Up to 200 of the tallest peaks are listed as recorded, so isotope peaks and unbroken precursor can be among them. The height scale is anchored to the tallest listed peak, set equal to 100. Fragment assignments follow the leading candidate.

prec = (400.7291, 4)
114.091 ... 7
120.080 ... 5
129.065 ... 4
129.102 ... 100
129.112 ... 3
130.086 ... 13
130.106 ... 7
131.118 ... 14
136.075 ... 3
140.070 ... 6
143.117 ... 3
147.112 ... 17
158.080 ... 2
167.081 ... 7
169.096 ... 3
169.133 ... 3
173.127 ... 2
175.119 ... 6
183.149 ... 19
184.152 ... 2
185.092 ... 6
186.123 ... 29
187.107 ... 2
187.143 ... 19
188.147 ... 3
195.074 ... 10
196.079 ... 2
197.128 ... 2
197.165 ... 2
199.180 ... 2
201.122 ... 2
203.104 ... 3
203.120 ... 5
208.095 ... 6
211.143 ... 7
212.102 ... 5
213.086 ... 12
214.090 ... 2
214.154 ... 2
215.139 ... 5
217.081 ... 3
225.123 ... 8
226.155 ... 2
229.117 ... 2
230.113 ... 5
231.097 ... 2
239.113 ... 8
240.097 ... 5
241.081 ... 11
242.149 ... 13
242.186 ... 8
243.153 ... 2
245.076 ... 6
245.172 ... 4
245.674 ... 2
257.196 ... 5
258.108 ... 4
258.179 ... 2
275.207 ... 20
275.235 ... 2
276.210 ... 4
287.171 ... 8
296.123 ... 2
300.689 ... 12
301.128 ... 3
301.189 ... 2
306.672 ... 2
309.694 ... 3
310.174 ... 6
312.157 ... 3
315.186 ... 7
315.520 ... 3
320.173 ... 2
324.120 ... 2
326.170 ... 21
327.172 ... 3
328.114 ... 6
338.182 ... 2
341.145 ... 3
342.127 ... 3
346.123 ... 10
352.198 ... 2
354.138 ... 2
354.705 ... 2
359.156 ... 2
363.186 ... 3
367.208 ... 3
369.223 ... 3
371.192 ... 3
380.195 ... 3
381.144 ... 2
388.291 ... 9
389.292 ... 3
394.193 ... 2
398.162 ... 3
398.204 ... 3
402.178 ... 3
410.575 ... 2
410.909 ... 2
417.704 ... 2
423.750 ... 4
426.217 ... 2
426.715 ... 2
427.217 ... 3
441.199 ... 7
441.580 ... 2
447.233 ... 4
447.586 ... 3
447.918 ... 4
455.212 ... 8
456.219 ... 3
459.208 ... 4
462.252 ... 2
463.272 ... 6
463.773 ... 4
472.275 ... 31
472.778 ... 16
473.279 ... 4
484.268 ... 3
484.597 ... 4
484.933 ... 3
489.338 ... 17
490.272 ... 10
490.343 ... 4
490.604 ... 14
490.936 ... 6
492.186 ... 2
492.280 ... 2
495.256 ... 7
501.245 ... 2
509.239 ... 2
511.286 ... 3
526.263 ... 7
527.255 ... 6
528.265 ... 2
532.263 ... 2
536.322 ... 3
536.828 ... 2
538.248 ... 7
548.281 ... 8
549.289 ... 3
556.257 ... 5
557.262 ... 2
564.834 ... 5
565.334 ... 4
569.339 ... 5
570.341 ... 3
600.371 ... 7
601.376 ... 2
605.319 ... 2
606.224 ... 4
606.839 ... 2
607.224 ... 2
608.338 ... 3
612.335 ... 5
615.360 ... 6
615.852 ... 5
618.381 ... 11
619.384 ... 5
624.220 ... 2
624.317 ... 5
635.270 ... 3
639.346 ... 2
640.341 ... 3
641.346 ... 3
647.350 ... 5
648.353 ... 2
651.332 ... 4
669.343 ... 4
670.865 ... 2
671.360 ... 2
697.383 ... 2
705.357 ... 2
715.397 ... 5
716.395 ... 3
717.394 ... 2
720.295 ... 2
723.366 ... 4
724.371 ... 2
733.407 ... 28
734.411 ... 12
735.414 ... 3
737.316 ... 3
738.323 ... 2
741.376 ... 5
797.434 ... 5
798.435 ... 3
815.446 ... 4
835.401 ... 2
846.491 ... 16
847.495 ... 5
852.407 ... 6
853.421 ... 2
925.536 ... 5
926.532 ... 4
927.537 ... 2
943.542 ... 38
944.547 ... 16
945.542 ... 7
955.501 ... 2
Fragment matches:
147.112 → y1
275.207 → y2
388.291 → y3
489.338 → y4
245.172 → y4 2+
618.381 → y5
309.694 → y5 2+
733.407 → y6
367.208 → y6 2+
846.491 → y7
423.750 → y7 2+
943.542 → y8
472.275 → y8 2+
315.186 → y8 3+
536.322 → y9 2+
564.834 → y10 2+
615.360 → y11 2+
410.575 → y11 3+
242.149 → b2
371.192 → b3
129.102 → y1-H2O
130.086 → y1-NH3
257.196 → y2-H2O
258.179 → y2-NH3
600.371 → y5-H2O
300.689 → y5-H2O 2+
715.397 → y6-H2O
925.536 → y8-H2O
463.272 → y8-H2O 2+
606.839 → y11-NH3 2+
671.360 → y12-NH3 2+
225.123 → b2-NH3
455.212 → b4-NH3
639.346 → b6-H2O
320.173 → b6-H2O 2+
214.154 → a2
287.171 → internal TGK
326.170 → internal PLD
328.114 → internal DET-H2O
341.145 → internal QET-H2O
346.123 → internal DET
359.156 → internal QET
459.208 → internal LDET
556.257 → internal PLDET
669.343 → internal PLDETL
130.106 → y1-H2O isotope
243.153 → b2 isotope
245.674 → y4 2+ isotope
276.210 → y2 isotope
301.189 → y5-H2O 2+ isotope
315.520 → y8 3+ isotope
327.172 → internal PLD isotope
389.292 → y3 isotope
410.909 → y11 3+ isotope
456.219 → b4-NH3 isotope
463.773 → y8-H2O 2+ isotope
472.778 → y8 2+ isotope
473.279 → y8 2+ 2nd isotope
490.343 → y4 isotope
536.828 → y9 2+ isotope
557.262 → internal PLDET isotope
565.334 → y10 2+ isotope
601.376 → y5-H2O isotope
619.384 → y5 isotope
716.395 → y6-H2O isotope
717.394 → y6-H2O 2nd isotope
734.411 → y6 isotope
735.414 → y6 2nd isotope
847.495 → y7 isotope
926.532 → y8-H2O isotope
927.537 → y8-H2O 2nd isotope
944.547 → y8 isotope
945.542 → y8 2nd isotope
Sequence: LQETGKPLDETLKK
Certainty: high
Could also be: none
Chemical formula: C70H122N18O24; Share of listed intensity explained: 53%; Cleavages seen: 12 of 13; Protein: Annexin A1 (ANXA1, P04083); Taxon: Homo sapiens; Precursor neutral mass: 1598.887 Da; Peptide ends: one end was not made by the enzyme; Residues the ladder does not order: L1-Q2

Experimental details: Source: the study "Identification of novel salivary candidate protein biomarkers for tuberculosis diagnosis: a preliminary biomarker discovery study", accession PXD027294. Source organism: Homo sapiens. Conditions of this sample: material: saliva. Enzymatic digestion was performed using trypsin. Acquisition: HCD on Q Exactive.